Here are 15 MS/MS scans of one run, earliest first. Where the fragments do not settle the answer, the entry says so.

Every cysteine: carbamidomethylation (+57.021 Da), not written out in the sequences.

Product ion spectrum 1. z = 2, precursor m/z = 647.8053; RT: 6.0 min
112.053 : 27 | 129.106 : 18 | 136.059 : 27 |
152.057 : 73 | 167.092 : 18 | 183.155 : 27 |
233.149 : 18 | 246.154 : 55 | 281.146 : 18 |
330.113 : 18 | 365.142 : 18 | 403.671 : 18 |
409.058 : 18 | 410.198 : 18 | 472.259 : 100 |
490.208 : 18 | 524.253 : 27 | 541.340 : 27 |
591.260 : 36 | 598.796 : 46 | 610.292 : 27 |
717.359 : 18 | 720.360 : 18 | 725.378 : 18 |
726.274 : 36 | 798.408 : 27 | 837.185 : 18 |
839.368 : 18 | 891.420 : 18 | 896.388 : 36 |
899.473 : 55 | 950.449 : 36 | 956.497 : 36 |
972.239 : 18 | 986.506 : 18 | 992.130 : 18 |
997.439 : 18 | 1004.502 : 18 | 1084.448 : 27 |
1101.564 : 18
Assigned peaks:
246.154: y2 +AR
472.259: y4 +PE
726.274: y6 +SS[Phospho]
839.368: y7 +L
896.388: y8 +G
997.439: y9 +T
1084.448: y10 +S
591.260: y11^2 +P
798.408: y8-H3PO4
899.473: y9-H3PO4
490.208: y9-H2O^2
986.506: y10-H3PO4
725.378: b8-H3PO4
Leading candidate: IPSTGLSS[Phospho]PEAR
Estimated confidence: 80%
Competing matches: IPSTGLS[Phospho]SPEAR (20%)
Positional isomers that this scan does not fully resolve.

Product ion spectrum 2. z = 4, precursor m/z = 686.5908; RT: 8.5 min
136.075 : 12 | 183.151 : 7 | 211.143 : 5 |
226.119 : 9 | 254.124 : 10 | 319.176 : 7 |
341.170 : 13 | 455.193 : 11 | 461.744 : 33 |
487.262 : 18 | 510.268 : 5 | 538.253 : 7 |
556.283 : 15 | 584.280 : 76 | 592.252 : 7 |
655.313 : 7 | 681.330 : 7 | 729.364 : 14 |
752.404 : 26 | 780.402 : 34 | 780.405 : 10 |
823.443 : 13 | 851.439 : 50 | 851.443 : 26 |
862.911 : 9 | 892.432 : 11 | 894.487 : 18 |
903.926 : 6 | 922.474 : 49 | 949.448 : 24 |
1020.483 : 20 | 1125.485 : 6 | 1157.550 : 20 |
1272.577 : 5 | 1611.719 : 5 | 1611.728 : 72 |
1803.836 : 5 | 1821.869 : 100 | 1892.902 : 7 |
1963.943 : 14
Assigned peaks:
319.176: y3 +GSR
487.262: y5 +PA
729.364: y8 +GGQ
892.432: y9 +Y
949.448: y10 +G
1020.483: y11 +A
1157.550: y12 +H
1272.577: y13 +D
1611.728: y16 +PQN
862.911: y17^2 +L
1821.869: y18 +P
1892.902: y19 +A
1963.943: y20 +A
655.313: y20^3
584.280: b5
681.330: b6 +P
341.170: b6^2
780.402: b7 +V
851.439: b8 +A
922.474: b9 +A
461.744: b9^2
510.268: b10^2 +P
254.124: b2-NH3
556.283: a5
752.404: a7
823.443: a8
894.487: a9
183.151: internal-PL-CO
211.143: internal-PL
226.119: internal-PQ
592.252: internal-PQNDH
136.075: Y immonium
Leading candidate: NRPSEPVAAPLPQNDHAGYGGQPAGSR
Estimated confidence: 99%
Chemical formula: C116H179N39O39

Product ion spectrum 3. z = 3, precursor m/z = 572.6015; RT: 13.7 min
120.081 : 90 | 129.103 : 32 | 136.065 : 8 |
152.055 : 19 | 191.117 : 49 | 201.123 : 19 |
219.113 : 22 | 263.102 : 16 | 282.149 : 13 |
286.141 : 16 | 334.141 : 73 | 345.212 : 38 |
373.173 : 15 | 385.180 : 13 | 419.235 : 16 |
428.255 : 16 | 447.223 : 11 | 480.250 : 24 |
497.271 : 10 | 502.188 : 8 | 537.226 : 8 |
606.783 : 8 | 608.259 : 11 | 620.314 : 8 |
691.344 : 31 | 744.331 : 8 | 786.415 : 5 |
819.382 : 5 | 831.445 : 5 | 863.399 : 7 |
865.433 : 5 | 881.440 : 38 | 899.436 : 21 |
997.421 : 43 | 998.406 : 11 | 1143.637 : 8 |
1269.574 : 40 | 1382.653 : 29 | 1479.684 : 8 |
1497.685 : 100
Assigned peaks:
345.212: y3 +PTK
997.421: y9
606.783: y11^2 +SK
1269.574: y12 +G
1382.653: y13 +L
1497.685: y14 +D
219.113: b2 +AF
334.141: b3 +D
447.223: b4 +L
129.103: y1-H2O
428.255: y4-H3PO4
899.436: y9-H3PO4
1479.684: y14-H2O
191.117: a2
263.102: internal-FD
286.141: internal-DLG
373.173: internal-DLGS
120.081: F immonium
Leading candidate: AFDLGSKPEGTST[Phospho]PTK
Estimated confidence: 70%
Competing matches: AFDLGSKPEGT[Phospho]STPTK (10%); AFDLGSKPEGTS[Phospho]TPTK (10%)
Positional isomers that this scan does not fully resolve.

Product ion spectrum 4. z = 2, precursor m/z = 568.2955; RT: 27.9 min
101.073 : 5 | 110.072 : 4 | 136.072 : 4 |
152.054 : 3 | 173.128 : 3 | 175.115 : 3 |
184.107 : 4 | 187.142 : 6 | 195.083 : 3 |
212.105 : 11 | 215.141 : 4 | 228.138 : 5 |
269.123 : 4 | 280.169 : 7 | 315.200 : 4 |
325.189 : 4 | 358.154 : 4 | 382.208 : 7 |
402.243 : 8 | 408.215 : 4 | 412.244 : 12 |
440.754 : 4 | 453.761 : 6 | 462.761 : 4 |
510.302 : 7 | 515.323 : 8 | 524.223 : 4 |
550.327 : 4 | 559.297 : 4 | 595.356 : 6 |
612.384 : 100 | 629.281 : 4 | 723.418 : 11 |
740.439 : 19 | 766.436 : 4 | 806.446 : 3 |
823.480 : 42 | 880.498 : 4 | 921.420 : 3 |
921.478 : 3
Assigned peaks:
402.243: y3 +NIR
515.323: y4 +I
612.384: y5 +P
740.439: y6 +Q
215.141: b2 +IT
595.356: y5-NH3
723.418: y6-NH3
823.480: y7-H3PO4
412.244: y7-H3PO4^2
462.761: y8-H3PO4^2
187.142: a2
559.297: precursor-H2O^2
Leading candidate: ITT[Phospho]QPINIR
Estimated confidence: 99%
Chemical formula: C46H83N14O17P

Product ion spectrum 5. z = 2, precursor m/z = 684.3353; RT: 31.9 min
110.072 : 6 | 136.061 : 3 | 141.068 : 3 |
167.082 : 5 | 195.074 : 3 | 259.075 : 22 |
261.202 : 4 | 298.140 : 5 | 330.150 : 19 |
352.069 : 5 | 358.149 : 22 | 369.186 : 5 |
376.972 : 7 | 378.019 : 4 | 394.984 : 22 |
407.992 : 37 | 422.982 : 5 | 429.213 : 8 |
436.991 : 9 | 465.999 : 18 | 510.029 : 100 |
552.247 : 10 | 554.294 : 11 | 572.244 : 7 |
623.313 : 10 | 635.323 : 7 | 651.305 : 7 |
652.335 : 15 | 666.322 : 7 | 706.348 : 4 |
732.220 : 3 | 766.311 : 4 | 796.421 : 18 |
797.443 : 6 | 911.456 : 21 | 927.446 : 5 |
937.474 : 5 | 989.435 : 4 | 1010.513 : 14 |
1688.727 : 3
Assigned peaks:
554.294: y5
796.421: y7 +IE
911.456: y8 +D
1010.513: y9 +V
259.075: b2 +[Gln->pyro-Glu]-QM[Oxidation]
358.149: b3 +V
572.244: b5 +VD
666.322: y6-NH3
330.150: a3
652.335: precursor-CH4SO^2
110.072: H immonium
Leading candidate: [Gln->pyro-Glu]-QM[Oxidation]VVDIEGHVNK
Estimated confidence: 90%
Chemical formula: C58H94N16O20S

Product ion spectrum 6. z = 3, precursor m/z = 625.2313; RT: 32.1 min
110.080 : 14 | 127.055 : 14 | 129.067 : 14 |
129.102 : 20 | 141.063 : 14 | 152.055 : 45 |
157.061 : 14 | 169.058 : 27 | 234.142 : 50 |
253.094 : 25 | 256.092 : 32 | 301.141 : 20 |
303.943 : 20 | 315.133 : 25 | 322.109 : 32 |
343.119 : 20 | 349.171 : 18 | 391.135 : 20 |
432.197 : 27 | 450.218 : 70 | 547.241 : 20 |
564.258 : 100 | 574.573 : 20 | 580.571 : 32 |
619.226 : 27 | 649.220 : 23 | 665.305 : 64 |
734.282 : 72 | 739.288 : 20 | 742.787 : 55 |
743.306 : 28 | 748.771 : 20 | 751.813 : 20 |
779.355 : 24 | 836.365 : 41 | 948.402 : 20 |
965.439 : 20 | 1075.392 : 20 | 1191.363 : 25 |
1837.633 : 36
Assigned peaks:
234.142: y2 +SK
349.171: y3 +D
450.218: y4 +T
564.258: y5 +N
665.305: y6 +T
779.355: y7 +N
836.365: y8 +G
129.102: y1-H2O
547.241: y5-NH3
948.402: y9-NH3
751.813: y14-H2O^2
169.058: b2-H2O
256.092: b3-H3PO4
343.119: b4-H3PO4
1191.363: b11-H2O
619.226: precursor-H2O^3
Leading candidate: EGS[Phospho]SSDHEEGNTNTDSK
Estimated confidence: 50%
Competing matches: EGSS[Phospho]SDHEEGNTNTDSK (30%); EGSSS[Phospho]DHEEGNTNTDSK (20%)
Positional isomers that this scan does not fully resolve.

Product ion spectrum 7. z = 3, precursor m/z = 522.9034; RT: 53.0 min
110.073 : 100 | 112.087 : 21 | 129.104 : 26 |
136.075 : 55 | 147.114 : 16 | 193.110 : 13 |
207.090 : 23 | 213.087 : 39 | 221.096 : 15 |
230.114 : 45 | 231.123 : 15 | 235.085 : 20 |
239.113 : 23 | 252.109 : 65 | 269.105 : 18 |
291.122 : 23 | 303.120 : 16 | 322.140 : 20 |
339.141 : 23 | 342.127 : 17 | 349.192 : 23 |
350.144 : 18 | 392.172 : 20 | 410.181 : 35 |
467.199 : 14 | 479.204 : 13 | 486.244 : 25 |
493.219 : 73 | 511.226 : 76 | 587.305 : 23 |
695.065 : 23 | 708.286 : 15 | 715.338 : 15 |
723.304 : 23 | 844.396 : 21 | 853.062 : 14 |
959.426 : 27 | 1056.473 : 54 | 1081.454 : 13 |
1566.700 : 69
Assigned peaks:
147.114: y1 +K
349.192: y3 +MA
486.244: y4 +H
587.305: y5 +T
844.396: y7 +EQ
959.426: y8 +D
1056.473: y9 +P
252.109: b2 +HN
339.141: b3 +S
410.181: b4 +A
511.226: b5 +T
723.304: b7 +PD
1081.454: b10 +EQT
129.104: y1-H2O
235.085: b2-NH3
392.172: b4-H2O
493.219: b5-H2O
1566.700: precursor
213.087: internal-PD
230.114: internal-QT
239.113: internal-TH
269.105: internal-HM
342.127: internal-PDE
110.073: H immonium
Leading candidate: HNSATPDEQTHMAK
Estimated confidence: 99%
Chemical formula: C63H99N21O24S

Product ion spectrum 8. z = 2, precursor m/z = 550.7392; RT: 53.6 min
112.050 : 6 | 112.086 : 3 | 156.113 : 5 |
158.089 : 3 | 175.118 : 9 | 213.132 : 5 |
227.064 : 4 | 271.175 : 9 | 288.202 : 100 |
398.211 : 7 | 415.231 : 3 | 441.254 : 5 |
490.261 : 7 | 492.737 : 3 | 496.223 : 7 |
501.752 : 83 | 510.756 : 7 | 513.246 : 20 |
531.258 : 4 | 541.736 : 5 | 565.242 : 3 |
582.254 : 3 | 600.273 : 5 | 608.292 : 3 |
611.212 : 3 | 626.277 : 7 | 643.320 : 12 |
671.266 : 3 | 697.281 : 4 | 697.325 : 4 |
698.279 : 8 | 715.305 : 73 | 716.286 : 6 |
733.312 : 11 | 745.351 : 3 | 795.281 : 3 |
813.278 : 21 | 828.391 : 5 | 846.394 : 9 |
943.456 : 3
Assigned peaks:
175.118: y1 +R
288.202: y2 +L
490.261: y4 +SD
611.212: b5
813.278: b7 +SD
158.089: y1-NH3
271.175: y2-NH3
745.351: y7-H3PO4
846.394: y8-H3PO4
398.211: b4-H3PO4
513.246: b5-H3PO4
600.273: b6-H3PO4
715.305: b7-H3PO4
828.391: b8-H3PO4
501.752: precursor-H3PO4^2
541.736: precursor-H2O^2
112.086: R-NH3 immonium
Leading candidate: RTAS[Phospho]DSDLR
Estimated confidence: 90%
Competing matches: RT[Phospho]ASDSDLR (10%)
Positional isomers that this scan does not fully resolve.
Chemical formula: C39H70N15O20P

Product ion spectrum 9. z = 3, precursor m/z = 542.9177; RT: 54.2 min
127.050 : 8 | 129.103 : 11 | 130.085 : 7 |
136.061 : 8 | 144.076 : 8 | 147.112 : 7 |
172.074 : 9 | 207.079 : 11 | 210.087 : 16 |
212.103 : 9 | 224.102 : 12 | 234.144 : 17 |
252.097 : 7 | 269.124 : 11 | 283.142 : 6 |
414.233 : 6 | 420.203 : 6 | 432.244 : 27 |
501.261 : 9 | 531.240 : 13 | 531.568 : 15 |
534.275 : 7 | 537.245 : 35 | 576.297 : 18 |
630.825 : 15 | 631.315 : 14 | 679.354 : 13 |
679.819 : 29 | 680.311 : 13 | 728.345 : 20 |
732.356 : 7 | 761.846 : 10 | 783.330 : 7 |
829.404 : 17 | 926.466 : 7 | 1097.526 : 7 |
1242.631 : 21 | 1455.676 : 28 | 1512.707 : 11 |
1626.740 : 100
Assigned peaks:
147.112: y1 +K
234.144: y2 +S
432.244: y4 +PT
783.330: y7 +PSS[Phospho]
679.819: y12^2
1455.676: y13 +P
728.345: y13^2
1512.707: y14 +G
172.074: b2 +NG
269.124: b3 +P
129.103: y1-H2O
130.085: y1-NH3
414.233: y4-H2O
501.261: y5-H3PO4
630.825: y12-H3PO4^2
679.354: y13-H3PO4^2
252.097: b3-NH3
1097.526: b11-H3PO4
144.076: a2
537.245: precursor-NH3^3
1626.740: precursor
212.103: internal-PN
283.142: internal-PNA
420.203: internal-PNAH
576.297: internal-PNAHR
Leading candidate: NGPPNAHRPSS[Phospho]PTSK
Estimated confidence: 95%
Chemical formula: C64H104N23O25P

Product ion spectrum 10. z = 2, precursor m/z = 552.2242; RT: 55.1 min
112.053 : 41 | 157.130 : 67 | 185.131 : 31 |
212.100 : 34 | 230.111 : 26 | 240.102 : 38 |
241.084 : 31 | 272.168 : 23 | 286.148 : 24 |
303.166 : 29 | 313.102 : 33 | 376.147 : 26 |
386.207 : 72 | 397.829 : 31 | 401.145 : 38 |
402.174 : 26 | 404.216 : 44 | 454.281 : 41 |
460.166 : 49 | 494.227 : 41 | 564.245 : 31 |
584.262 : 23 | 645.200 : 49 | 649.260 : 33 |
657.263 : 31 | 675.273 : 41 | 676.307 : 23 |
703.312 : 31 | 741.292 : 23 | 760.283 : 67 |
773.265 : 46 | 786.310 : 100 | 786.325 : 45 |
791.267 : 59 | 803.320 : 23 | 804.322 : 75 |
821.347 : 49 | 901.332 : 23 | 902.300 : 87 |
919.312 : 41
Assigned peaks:
401.145: y3 +SS[Phospho]K
791.267: y6 +ECT
460.166: y7^2 +Q
185.131: b2 +AL
703.312: b6
303.166: y3-H3PO4
404.216: y4-H3PO4
564.245: y5-H3PO4
645.200: y5-NH3
821.347: y7-H3PO4
902.300: y7-NH3
Leading candidate: ALQECTSS[Phospho]K
Estimated confidence: 75%
Competing matches: ALQECTS[Phospho]SK (20%)
Positional isomers that this scan does not fully resolve.

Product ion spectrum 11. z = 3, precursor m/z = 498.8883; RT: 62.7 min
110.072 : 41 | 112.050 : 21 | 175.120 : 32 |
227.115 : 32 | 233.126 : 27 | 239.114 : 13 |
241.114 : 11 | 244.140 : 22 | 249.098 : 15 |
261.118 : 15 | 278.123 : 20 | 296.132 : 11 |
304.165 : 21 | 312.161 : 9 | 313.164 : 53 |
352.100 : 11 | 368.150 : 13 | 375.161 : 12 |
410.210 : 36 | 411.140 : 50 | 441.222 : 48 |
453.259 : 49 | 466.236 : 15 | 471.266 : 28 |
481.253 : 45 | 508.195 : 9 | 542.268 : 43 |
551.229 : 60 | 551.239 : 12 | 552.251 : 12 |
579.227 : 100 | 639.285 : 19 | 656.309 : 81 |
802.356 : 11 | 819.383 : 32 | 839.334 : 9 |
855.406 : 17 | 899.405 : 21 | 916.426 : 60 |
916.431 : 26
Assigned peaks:
175.120: y1 +R
304.165: y2 +E
441.222: y3 +H
542.268: y4 +T
656.309: y5 +N
819.383: y6 +Y
916.426: y7 +P
244.140: b2 +SR
411.140: b3 +S[Phospho]
508.195: b4 +P
579.227: b5 +A
839.334: b7 +PY
639.285: y5-NH3
802.356: y6-NH3
899.405: y7-NH3
227.115: b2-NH3
313.164: b3-H3PO4
410.210: b4-H3PO4
481.253: b5-H3PO4
855.406: b8-H3PO4
466.236: precursor-H3PO4^3
239.114: internal-TH
110.072: H immonium
Leading candidate: SRS[Phospho]PAPYNTHER
Estimated confidence: 99%
Chemical formula: C59H92N21O23P

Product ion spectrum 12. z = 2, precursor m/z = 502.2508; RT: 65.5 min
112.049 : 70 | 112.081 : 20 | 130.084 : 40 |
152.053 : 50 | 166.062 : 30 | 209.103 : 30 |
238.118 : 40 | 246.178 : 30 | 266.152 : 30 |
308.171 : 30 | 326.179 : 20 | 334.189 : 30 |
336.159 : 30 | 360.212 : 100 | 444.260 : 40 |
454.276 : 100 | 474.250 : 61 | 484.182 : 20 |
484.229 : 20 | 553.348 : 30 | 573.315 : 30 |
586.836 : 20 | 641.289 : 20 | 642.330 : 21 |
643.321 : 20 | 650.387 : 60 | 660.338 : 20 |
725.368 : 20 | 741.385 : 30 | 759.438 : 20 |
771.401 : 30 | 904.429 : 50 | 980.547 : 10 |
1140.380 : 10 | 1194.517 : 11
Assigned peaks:
246.178: y2 +VK
454.276: y4 +HA
553.348: y5 +V
650.387: y6 +P
904.429: y8 +SS[Phospho]
130.084: y1-NH3
360.212: y7-H3PO4^2
660.338: b7-H3PO4
308.171: internal-VHA
Leading candidate: VSS[Phospho]PVHAVK
Estimated confidence: 95%
Chemical formula: C41H71N12O15P

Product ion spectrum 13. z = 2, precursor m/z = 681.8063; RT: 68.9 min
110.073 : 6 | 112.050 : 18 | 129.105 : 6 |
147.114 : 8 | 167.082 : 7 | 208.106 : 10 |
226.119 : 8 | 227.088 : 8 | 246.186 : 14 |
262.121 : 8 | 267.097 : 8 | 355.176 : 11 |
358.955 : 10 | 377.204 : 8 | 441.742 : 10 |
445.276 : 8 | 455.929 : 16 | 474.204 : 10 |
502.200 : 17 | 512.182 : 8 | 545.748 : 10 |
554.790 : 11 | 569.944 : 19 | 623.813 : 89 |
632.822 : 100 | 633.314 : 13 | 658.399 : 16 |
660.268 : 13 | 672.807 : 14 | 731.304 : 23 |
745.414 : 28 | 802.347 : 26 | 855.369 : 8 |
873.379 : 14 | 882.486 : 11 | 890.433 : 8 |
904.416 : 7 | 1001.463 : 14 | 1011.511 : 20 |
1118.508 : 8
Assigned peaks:
147.114: y1 +K
246.186: y2 +V
445.276: y4 +AQ
658.399: y7 +AAA
745.414: y8 +S
882.486: y9 +H
441.742: y9^2
1011.511: y10 +E
554.790: y11^2 +P
1118.508: b12-H3PO4
632.822: precursor-H3PO4^2
672.807: precursor-H2O^2
110.073: H immonium
Leading candidate: S[Phospho]SPEHSAAAAQVK
Estimated confidence: 50%
Competing matches: SS[Phospho]PEHSAAAAQVK (50%)
Positional isomers that this scan does not fully resolve.

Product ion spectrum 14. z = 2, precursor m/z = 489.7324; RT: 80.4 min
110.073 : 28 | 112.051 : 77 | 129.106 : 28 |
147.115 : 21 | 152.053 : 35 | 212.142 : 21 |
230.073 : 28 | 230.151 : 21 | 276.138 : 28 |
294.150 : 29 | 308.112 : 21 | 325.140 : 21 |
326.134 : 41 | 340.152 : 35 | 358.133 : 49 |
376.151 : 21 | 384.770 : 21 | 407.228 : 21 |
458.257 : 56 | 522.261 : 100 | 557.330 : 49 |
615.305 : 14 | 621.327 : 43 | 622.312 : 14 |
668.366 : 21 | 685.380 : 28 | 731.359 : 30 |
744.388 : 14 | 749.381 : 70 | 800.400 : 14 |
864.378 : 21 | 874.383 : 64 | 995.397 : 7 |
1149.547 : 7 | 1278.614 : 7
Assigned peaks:
147.115: y1 +K
294.150: y2 +M[Oxidation]
407.228: y3 +L
522.261: y4 +D
621.327: y5 +V
749.381: y6 +Q
230.073: b2 +ND
358.133: b3 +Q
230.151: y2-CH4SO
276.138: y2-H2O
458.257: y4-CH4SO
557.330: y5-CH4SO
685.380: y6-CH4SO
376.151: internal-DLM[Oxidation]
Leading candidate: NDQVDLM[Oxidation]K
Estimated confidence: 99%
Chemical formula: C39H67N11O16S

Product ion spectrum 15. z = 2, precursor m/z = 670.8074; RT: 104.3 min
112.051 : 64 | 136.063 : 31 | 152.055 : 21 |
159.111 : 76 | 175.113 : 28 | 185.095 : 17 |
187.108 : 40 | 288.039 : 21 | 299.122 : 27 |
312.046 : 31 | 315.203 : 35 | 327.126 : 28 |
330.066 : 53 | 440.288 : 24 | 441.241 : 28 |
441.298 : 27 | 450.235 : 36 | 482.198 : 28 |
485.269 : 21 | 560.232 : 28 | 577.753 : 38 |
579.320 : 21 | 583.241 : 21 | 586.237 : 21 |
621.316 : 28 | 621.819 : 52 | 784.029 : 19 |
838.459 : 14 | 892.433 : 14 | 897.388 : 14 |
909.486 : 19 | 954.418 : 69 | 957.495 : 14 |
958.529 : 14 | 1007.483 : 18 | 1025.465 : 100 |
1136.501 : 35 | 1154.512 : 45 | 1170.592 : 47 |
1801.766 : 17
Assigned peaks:
315.203: y3 +PAK
482.198: y4 +S[Phospho]
583.241: y5 +T
954.418: y9
1025.465: y10 +A
1154.512: y11 +E
577.753: y11^2
187.108: b2 +SV
485.269: y5-H3PO4
1136.501: y11-H2O
159.111: a2
621.819: precursor-H3PO4^2
Leading candidate: SVEAGSNLTS[Phospho]PAK
Estimated confidence: 98%
Chemical formula: C52H90N15O24P

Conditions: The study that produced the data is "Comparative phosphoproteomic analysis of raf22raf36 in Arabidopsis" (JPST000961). This one is from Arabidopsis thaliana. The digest was prepared with trypsin. Analysis was carried out on TripleTOF 5600.